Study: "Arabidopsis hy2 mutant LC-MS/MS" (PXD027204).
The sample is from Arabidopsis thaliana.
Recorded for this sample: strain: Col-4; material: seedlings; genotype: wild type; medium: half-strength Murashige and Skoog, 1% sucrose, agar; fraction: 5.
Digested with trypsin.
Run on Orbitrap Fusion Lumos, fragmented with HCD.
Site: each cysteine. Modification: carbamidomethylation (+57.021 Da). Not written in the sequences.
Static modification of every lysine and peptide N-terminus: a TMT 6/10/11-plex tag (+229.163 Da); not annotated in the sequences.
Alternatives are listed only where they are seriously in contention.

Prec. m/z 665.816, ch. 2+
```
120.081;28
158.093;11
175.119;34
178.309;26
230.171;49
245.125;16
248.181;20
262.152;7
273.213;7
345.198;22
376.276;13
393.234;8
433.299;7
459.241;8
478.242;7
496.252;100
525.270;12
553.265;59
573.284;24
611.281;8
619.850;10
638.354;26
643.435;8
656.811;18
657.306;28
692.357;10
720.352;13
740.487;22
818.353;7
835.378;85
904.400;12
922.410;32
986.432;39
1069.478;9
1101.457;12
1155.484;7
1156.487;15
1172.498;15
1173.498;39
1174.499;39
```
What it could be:
  DNNFDSFSR (firm)
Modifications: only the fixed ones
Elemental formula: C54[13C]4H84N15[15N]O20
Calculated monoisotopic mass: 1329.6152 Da
Explained intensity: 62%
Bonds covered: 8 of 8
Measured neutral mass: 1329.617 Da
Fragment ions:
* 120.081 = imm F
* 158.093 = y1-NH3
* 175.119 = y1
* 230.171 = intact tag
* 245.125 = y2-NH3
* 262.152 = y2
* 345.198 = b1
* 459.241 = b2
* 478.242 = y4-H2O
* 496.252 = y4
* 573.284 = b3
* 611.281 = y5
* 656.811 = precursor-H2O^2
* 657.306 = precursor-NH3^2
* 692.357 = a4
* 720.352 = b4
* 818.353 = b5-NH3
* 835.378 = b5
* 904.400 = b6-H2O
* 922.410 = b6
* 986.432 = y8
* 1069.478 = b7